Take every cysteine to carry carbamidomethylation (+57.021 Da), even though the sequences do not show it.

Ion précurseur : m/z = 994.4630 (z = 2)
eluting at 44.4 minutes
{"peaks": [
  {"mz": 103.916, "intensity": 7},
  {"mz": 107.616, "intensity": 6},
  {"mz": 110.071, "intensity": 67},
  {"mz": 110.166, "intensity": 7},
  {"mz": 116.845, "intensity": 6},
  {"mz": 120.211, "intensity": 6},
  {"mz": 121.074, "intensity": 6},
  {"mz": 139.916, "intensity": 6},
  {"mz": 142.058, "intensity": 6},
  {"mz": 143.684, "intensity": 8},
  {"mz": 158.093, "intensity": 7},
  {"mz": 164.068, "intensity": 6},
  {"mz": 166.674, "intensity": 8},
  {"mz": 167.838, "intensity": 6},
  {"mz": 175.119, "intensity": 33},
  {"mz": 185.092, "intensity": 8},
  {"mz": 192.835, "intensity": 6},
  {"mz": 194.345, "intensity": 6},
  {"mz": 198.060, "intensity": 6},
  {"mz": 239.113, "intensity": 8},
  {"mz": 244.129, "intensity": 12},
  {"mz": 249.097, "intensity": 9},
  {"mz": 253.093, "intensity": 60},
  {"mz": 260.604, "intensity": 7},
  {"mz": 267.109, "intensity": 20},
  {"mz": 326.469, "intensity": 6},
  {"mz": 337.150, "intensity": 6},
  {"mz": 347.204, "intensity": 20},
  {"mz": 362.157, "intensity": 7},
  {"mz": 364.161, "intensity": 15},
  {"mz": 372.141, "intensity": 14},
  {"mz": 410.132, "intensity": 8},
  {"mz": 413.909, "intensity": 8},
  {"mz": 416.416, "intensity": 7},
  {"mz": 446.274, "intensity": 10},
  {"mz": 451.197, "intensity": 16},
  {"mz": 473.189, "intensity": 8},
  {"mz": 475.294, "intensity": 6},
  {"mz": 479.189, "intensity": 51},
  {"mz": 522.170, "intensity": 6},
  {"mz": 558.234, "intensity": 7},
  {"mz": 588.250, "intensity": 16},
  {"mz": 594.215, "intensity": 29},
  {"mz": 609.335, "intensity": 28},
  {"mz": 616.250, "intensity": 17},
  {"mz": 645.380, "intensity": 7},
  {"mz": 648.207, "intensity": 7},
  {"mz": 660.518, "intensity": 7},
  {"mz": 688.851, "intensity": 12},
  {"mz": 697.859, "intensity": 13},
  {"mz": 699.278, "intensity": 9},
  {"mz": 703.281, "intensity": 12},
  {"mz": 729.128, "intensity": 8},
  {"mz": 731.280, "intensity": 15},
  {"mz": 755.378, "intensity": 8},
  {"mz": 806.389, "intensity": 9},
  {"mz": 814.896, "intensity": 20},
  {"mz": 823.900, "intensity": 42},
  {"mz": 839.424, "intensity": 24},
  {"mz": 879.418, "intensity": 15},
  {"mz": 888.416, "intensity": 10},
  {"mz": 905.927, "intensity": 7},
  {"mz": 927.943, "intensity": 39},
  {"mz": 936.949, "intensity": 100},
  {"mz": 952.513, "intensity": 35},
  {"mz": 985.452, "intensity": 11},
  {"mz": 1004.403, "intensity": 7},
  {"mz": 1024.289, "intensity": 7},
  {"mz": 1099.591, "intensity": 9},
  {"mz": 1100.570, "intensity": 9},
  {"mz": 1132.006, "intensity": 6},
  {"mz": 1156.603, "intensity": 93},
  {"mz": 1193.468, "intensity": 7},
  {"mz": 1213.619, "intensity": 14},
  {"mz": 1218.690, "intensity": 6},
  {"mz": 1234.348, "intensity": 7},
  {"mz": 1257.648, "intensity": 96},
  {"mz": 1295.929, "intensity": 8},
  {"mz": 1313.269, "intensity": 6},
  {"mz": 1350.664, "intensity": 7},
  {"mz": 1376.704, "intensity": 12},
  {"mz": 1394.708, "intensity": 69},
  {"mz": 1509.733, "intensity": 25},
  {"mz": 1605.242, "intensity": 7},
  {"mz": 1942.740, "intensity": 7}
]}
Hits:
1. DPEHDHTGFLTEYVATR (prob. 0.99)
Modified residues: none
Chemical formula: C87H126N24O30
Calculated monoisotopic mass: 1986.9072 Da
Error: +2.2 ppm
Explained intensity: 74%
Protein: Mitogen-activated protein kinase 3 (MAPK3, P27361)
Organism: Homo sapiens
Precursor neutral mass: 1986.911 Da
Stretches of unproven order: T11-E12, A15-T16
Identified fragments:
110.071 → imm H
158.093 → y(1)-NH3
175.119 → y(1)
185.092 → a(2)
239.113 → int. HT
249.097 → int. EH-H2O
253.093 → int. HD
267.109 → int. EH
347.204 → y(3)
364.161 → int. PEH
446.274 → y(4)
451.197 → a(4)
479.189 → b(4)
594.215 → b(5)
609.335 → y(5)
616.250 → int. PEHDH
688.851 → y(12)-H2O 2+
697.859 → y(12) 2+
703.281 → a(6)
731.280 → b(6)
755.378 → y(13) 2+
814.896 → y(14)-H2O 2+
823.900 → y(14) 2+
839.424 → y(7)
879.418 → y(15)-H2O 2+
888.416 → y(15) 2+
927.943 → y(16)-H2O 2+
936.949 → y(16) 2+
952.513 → y(8)
985.452 → precursor-H2O 2+
1099.591 → y(9)
1156.603 → y(10)
1257.648 → y(11)
1376.704 → y(12)-H2O
1394.708 → y(12)
1509.733 → y(13)

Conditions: The sample was prepared from Homo sapiens. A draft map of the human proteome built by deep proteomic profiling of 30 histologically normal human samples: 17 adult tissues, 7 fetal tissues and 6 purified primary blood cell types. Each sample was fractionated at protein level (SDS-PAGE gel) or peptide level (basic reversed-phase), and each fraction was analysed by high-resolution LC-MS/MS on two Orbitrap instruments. How were the ions fragmented? By HCD.